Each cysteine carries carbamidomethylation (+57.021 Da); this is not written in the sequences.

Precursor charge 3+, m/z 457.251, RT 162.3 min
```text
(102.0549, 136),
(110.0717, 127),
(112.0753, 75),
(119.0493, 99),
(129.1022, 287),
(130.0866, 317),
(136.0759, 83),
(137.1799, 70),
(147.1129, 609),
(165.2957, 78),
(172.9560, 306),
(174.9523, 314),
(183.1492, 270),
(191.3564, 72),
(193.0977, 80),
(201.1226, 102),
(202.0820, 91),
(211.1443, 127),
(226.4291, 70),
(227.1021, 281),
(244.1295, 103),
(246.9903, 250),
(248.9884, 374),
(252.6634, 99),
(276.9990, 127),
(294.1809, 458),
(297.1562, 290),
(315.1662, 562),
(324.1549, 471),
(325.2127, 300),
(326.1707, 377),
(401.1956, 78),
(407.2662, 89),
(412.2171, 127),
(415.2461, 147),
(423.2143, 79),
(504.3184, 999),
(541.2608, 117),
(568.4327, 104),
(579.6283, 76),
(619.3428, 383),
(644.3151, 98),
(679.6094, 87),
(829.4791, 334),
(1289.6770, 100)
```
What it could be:
  NSIPEPIDPLFK: very strong, 99%
Calculated monoisotopic mass: 1368.7289 Da; Matched intensity: 68%; Bond coverage: 9 of 11; Measured neutral mass: 1368.731 Da; Stretches of unproven order: N1-S2, P6-I7
Annotation:
| m/z | ion |
|---|---|
| 504.3184 | y4+ |
| 147.1129 | y1+ |
| 315.1662 | b3+ |
| 324.1549 | int. PEP |
| 294.1809 | y2+ |
| 619.3428 | y5+ |
| 326.1707 | int. PID |
| 829.4791 | y7+ |
| 130.0866 | y1-NH3+ |
| 297.1562 | b3-H2O+ |
| 129.1022 | y1-H2O+ |
| 227.1021 | int. PE |
| 183.1492 | int. IP-CO |
| 415.2461 | y7++ |
| 102.0549 | E immonium |
| 211.1443 | int. IP |
| 412.2171 | b4+ |
| 541.2608 | b5+ |
| 201.1226 | int. SI |
| 252.6634 | y4++ |
| 202.0820 | b2+ |
| 407.2662 | y3+ |

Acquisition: Sample source (organism): Homo sapiens. Sample details: material: colorectal tissue, microdissected cells (FFPE); clinical group: normal mucosa. The protein sample was treated with trypsin for digestion. Fragmentation = HCD.